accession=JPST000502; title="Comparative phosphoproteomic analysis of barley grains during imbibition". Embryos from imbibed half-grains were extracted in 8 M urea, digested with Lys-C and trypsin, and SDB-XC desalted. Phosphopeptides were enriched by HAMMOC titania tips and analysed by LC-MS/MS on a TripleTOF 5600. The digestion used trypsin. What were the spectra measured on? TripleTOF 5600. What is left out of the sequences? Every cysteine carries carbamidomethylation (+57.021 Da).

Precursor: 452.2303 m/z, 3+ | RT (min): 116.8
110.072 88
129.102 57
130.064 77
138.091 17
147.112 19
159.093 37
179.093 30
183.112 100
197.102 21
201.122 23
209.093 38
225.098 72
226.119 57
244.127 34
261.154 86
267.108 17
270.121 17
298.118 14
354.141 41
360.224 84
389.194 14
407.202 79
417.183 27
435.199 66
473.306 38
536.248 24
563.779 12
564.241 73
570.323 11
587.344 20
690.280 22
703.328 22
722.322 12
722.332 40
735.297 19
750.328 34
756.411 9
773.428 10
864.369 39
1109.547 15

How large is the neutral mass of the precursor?
1353.669 Da. Working: subtract the proton mass 1.00728 from the m/z, then multiply by 3.

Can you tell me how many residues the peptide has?
It contains 11 residues.

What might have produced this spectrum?
EVSHEWNLVNK (prob. 0.99)

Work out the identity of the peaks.
y1 147.112 | y2 261.154 | y3 360.224 | y4 473.306 | y5 587.344 | y6 773.428 | y9^2 563.779 | y1-H2O 129.102 | y2-NH3 244.127 | y5-NH3 570.323 | y6-NH3 756.411 | y9-NH3 1109.547 | b4-H2O 435.199 | b5-H2O 564.241 | b7-H2O 864.369 | a2 201.122 | SH-CO internal 197.102 | SH internal 225.098 | HE internal 267.108 | SHE internal 354.141 | immonium H 110.072 | immonium W 159.093